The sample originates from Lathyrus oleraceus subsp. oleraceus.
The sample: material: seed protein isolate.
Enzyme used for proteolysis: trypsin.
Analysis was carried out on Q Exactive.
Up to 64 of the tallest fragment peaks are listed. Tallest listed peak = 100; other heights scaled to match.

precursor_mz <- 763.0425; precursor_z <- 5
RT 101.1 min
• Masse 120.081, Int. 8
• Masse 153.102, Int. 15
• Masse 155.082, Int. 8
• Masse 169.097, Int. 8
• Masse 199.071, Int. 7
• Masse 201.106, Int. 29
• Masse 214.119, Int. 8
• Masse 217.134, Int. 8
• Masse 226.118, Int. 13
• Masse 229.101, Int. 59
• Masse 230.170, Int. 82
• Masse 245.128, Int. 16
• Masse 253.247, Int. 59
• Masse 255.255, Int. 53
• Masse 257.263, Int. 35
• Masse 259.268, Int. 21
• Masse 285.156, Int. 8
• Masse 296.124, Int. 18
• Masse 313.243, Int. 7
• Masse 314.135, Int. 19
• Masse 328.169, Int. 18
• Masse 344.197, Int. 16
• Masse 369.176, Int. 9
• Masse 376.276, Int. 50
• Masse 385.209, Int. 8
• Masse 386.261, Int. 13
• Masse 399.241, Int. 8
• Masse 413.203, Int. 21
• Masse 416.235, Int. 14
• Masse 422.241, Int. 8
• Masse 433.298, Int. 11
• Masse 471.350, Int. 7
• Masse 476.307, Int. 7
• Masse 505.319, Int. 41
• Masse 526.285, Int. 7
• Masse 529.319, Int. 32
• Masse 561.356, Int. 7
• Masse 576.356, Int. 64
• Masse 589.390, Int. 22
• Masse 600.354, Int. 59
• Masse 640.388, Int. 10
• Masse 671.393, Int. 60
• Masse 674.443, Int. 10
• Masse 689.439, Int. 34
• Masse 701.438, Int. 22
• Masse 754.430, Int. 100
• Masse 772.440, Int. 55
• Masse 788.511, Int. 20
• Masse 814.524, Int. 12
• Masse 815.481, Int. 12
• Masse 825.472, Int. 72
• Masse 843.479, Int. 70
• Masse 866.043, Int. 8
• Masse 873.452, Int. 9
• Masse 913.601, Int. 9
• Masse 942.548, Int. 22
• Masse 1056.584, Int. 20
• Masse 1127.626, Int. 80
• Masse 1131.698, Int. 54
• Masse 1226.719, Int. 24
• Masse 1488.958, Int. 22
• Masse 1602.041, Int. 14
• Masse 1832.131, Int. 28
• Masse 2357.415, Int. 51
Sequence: (tmt)-GELAATAVNAPMVPSEVLTELK(tmt)PFVVLAEK(tmt) - 99%
PTMs: a TMT 6/10/11-plex tag on the N-terminus, a TMT 6/10/11-plex tag on K22 and a TMT 6/10/11-plex tag on K30
Theoretical neutral mass: 3810.1825 Da
Bond coverage: 20 of 29
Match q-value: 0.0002
Organism: Pisum sativum
Neutral mass: 3810.176 Da
Stretches of unproven order: G1-E2, P11-V13, P14-L18, P23-V25
Annotation:
mz,ion
376.276,y1
505.319,y2
576.356,y3
689.439,y4
788.511,y5
1131.698,y8
1488.958,y9
1602.041,y10
866.043,y11++
1832.131,y12
2357.415,y17
416.235,b2
529.319,b3
600.354,b4
671.393,b5
772.440,b6
843.479,b7
942.548,b8
1056.584,b9
1127.626,b10
754.430,b6-H2O
825.472,b7-H2O
815.481,a7
169.097,int AP
201.106,int PM-CO
214.119,int VN
217.134,int PF-CO
229.101,int PM
245.128,int PF
285.156,int AVN
296.124,int PSE-H2O
314.135,int PSE
328.169,int PMV
344.197,int PFV
385.209,int ELAA
413.203,int VPSE
471.350,int LK(tmt)
526.285,int PSEVL
701.438,int TELK(tmt)
120.081,imm(F)
230.170,cleaved tag